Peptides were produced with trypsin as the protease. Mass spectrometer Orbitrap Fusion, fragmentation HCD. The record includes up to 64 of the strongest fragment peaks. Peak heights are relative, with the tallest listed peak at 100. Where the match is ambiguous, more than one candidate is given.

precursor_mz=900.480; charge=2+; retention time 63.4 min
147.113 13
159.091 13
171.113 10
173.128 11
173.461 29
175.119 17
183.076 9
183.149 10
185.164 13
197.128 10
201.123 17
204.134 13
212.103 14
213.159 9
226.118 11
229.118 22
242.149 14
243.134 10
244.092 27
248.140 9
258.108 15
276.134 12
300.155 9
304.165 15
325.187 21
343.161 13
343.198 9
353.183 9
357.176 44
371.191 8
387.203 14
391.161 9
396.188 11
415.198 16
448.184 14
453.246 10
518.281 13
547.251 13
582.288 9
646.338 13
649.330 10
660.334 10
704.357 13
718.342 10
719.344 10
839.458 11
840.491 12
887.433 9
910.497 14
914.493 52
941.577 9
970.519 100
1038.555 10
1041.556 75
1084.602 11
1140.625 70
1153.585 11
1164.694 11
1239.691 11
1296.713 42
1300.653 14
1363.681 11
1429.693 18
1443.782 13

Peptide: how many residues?
16 residues in total.

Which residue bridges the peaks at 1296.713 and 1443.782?
The gap comes to 147.069. The residue that fits is phenylalanine (F), residue mass 147.068.

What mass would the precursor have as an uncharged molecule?
The value is 1798.945 Da, the product of (m/z − 1.00728) and 2.

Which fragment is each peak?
{"147.113": "y1", "518.281": "y4", "646.338": "y5", "970.519": "y8", "1140.625": "y10", "1239.691": "y11", "1296.713": "y12", "1443.782": "y13", "229.118": "b2", "357.176": "b3", "660.334": "b6", "201.123": "a2", "304.165": "internal FGV", "325.187": "internal PNI", "353.183": "internal IQE-H2O", "371.191": "internal IQE", "391.161": "internal DQF", "448.184": "internal DQFG", "453.246": "internal PNIQ", "582.288": "internal PNIQE"}

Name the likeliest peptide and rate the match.
1. IDQFGVVAPNIQELEK: 99%